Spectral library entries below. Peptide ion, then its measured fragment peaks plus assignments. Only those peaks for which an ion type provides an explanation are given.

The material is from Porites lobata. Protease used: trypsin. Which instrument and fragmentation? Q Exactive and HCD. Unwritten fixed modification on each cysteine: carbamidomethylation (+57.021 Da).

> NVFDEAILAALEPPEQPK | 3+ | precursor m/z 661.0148
147.113 2 y1
157.133 6 int. AI-CO
185.128 7 int. AI
186.124 41 a2
195.113 1 int. PP
199.108 1 int. EP-CO
201.087 1 int. EA
209.092 2 int. EP-H2O
214.118 17 b2
215.139 3 int. LE-CO
226.155 2 y2-H2O
227.103 4 int. EP
227.175 1 int. IL
243.134 7 int. LE
244.165 8 y2
245.076 1 int. DE
256.165 4 int. LAA
258.108 1 int. EQ
263.102 2 int. FD
298.212 1 int. AIL
299.663 2 y5++
306.145 2 int. EPP-H2O
314.171 3 int. EAI
316.113 3 int. DEA
324.155 3 int. EPP
348.190 23 y6++
354.214 3 y3-H2O
355.161 9 int. PEQ
355.196 4 y3-NH3
361.186 4 b3
369.249 1 int. AILA
372.224 3 y3
385.208 2 int. AALE
392.145 1 int. FDE
429.196 2 int. DEAI
452.212 13 int. PPEQ
463.182 5 int. FDEA
476.213 2 b4
501.265 2 y4
598.319 15 y5
605.256 2 b5
659.267 2 b6-NH3
676.292 7 b6
677.362 6 y6-H2O
695.372 100 y6
771.365 2 b7-H2O
772.351 4 b7-NH3
789.377 14 b7
806.403 10 y7-H2O
824.414 11 y7
885.435 3 b8-NH3
902.460 6 b8
937.498 7 y8
956.472 3 b9-NH3
973.498 5 b9
1008.535 5 y9
1027.513 2 b10-NH3
1044.536 5 b10
1079.574 5 y10
1192.660 2 y11
Estimated confidence: 0.99

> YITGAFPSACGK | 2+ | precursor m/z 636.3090
120.081 15 imm. F
129.102 7 y1-H2O
130.086 3 y1-NH3
136.076 70 imm. Y
147.113 7 y1
159.076 8 int. TG
185.092 5 int. PS
187.144 3 int. IT-CO
204.134 3 y2
212.103 2 int. TGA-H2O
215.139 4 int. IT
217.134 2 int. FP-CO
230.113 17 int. TGA
238.118 2 int. PSA-H2O
245.128 2 int. FP
249.160 100 a2
256.129 4 int. PSA
276.134 2 int. GAF
277.155 26 b2
310.147 2 y6++
332.161 2 int. FPS
360.191 2 b3-H2O
364.164 9 y3
377.182 8 int. TGAF
378.204 4 b3
383.681 3 y7++
416.160 3 int. PSAC
417.213 2 b4-H2O
435.200 4 y4
478.268 2 a5
506.261 2 b5
522.234 4 y5
545.772 2 y11-H2O++
601.277 3 y6-H2O
619.287 53 y6
748.349 2 y7-H2O
766.355 17 y7
837.392 6 y8
894.413 12 y9
977.451 2 y10-H2O
995.461 36 y10
Estimated confidence: 0.99

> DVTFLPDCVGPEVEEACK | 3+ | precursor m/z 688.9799
147.113 13 y1
155.081 14 int. GP
173.128 11 int. VT-CO
183.113 6 int. VT-H2O
183.149 5 int. LP-CO
185.092 7 int. PD-CO
187.108 97 a2
199.108 10 int. PE-CO
201.123 10 int. VT
211.144 5 int. LP
213.087 24 int. PD
215.103 45 b2
221.128 28 int. TF-CO
227.103 20 int. PE
229.118 13 int. EV
231.113 5 int. TF-H2O
232.111 10 int. CV-CO
233.165 8 int. FL-CO
249.123 31 int. TF
259.093 4 int. EE
260.107 6 int. CV
261.160 5 int. FL
276.065 6 int. DC
284.124 19 int. GPE
298.140 60 b3-H2O
307.143 24 y2
316.150 34 b3
326.171 9 int. LPD
362.207 7 int. TFL
373.118 56 int. PDC
378.180 22 y3
383.193 4 int. VGPE
445.209 41 b4-H2O
463.219 18 b4
472.186 20 int. PDCV
481.218 35 y8++
489.213 5 y4-H2O
501.212 5 y9-NH3++
507.223 23 y4
509.730 9 y9++
529.208 9 int. PDCVG
558.292 11 b5-H2O
576.303 16 b5
584.256 4 int. PEVEE
618.255 7 y5-H2O
636.266 39 y5
735.334 36 y6
745.318 35 y13++
801.861 12 y14++
846.369 8 y7-H2O
864.376 17 y7
948.407 4 b8
961.428 52 y8
1018.450 100 y9
1117.518 17 y10
1277.549 8 y11
1392.578 7 y12
1489.628 11 y13
Estimated confidence: 0.99

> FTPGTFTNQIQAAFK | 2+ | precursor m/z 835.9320
120.081 40 imm. F
129.102 18 y1-H2O
130.086 12 y1-NH3
147.113 26 y1
155.081 16 int. PG
159.076 4 int. GT
199.108 7 int. TP
216.098 8 int. TN
221.128 31 a2
238.118 9 int. TPG-H2O
242.150 4 int. QI
249.123 17 b2
256.129 24 int. TPG
294.181 25 y2
365.218 14 y3
375.202 8 a4
385.188 6 b4-H2O
403.198 8 b4
436.256 17 y4
486.236 11 b5-H2O
504.244 4 b5
547.286 4 y5-NH3
564.314 14 y5
625.830 7 y11-H2O++
677.398 13 y6
702.867 32 y13-H2O++
711.872 100 y13++
762.396 4 y14++
805.459 7 y7
919.500 16 y8
1020.546 26 y9
1167.614 16 y10
1268.662 6 y11
1325.685 10 y12
1422.737 15 y13
Estimated confidence: 0.99

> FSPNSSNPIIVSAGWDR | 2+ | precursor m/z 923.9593
159.092 2 imm. W
167.082 4 int. SP-H2O
175.119 15 y1
183.149 3 int. PI-CO
184.108 6 int. PN-CO
185.092 2 int. SP
202.082 3 int. NS
207.113 4 a2
211.144 2 int. PI
212.103 27 int. PN
235.108 3 b2
281.124 7 int. SPN-H2O
290.146 3 y2
299.135 21 int. SPN
324.228 2 int. PII
325.187 2 int. NPI
386.167 7 int. SPNS
423.296 2 int. PIIV
446.203 2 b4
476.226 1 y3
500.210 20 int. PNSSN
515.227 2 b5-H2O
533.246 13 y4
557.307 4 y10++
602.256 2 b6-H2O
604.283 9 y5
620.266 1 b6
691.316 46 y6
716.299 4 b7-H2O
717.284 4 b7-NH3
734.309 4 b7
790.384 42 y7
797.901 6 y15-H2O++
798.397 11 y15-NH3++
806.907 42 y15++
850.420 3 y16++
903.468 26 y8
944.447 2 b9
1016.553 7 y9
1040.510 2 b10-NH3
1057.530 2 b10
1113.605 100 y10
1156.599 2 b11
1227.647 19 y11
1314.680 16 b13
1401.712 13 y13
1515.754 6 y14
1612.809 3 y15
Estimated confidence: 0.99